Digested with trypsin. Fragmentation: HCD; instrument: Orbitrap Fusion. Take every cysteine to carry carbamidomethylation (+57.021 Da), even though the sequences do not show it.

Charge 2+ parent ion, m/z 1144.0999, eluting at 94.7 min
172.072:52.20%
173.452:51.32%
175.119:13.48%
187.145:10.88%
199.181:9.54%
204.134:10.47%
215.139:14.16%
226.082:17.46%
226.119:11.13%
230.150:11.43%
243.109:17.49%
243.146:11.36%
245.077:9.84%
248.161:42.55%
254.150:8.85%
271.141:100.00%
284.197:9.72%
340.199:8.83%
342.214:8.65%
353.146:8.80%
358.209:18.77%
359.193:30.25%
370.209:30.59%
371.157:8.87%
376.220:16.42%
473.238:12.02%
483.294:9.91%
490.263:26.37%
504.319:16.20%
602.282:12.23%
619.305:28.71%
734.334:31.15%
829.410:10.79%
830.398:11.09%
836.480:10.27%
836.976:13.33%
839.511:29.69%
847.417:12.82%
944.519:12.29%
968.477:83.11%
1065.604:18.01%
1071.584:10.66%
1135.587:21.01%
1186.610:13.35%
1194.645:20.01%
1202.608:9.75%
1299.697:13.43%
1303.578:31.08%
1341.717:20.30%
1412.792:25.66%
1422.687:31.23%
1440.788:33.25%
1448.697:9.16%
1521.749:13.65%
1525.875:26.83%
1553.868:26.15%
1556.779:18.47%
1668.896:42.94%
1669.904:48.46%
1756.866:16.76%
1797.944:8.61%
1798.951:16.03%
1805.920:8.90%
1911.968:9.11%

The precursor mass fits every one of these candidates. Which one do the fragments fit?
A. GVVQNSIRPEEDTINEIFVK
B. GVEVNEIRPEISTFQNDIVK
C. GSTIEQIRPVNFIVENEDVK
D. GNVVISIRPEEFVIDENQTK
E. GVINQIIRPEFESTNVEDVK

The answer is D. The b and y ion matches total 0 for A, 0 for B, 2 for C, 20 for D and 1 for E.

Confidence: near certain
Ions assigned: 271.141 [b3], 172.072 [b2], 1669.904 [b15 13C], 1668.896 [b15], 248.161 [y2], 1440.788 [b13], 734.334 [y6], 370.209 [b4], 359.193 [y3-NH3], 839.511 [b8], 619.305 [y5], 1525.875 [a14], 490.263 [y4], 1553.868 [b14], 1412.792 [a13], 1135.587 [precursor-NH3++], 1341.717 [b12], 1194.645 [b11], 358.209 [y3-H2O], 1065.604 [b10], 243.109 [NQ internal], 376.220 [y3], 1798.951 [b16 13C], 847.417 [y7], 602.282 [y5-NH3], 473.238 [y4-NH3], 230.150 [y2-H2O], 243.146 [a3], 830.398 [y7-NH3], 829.410 [y7-H2O], 483.294 [b5], 245.077 [DE internal], 1448.697 [y12], 1911.968 [b17], 342.214 [a4], 1797.944 [b16]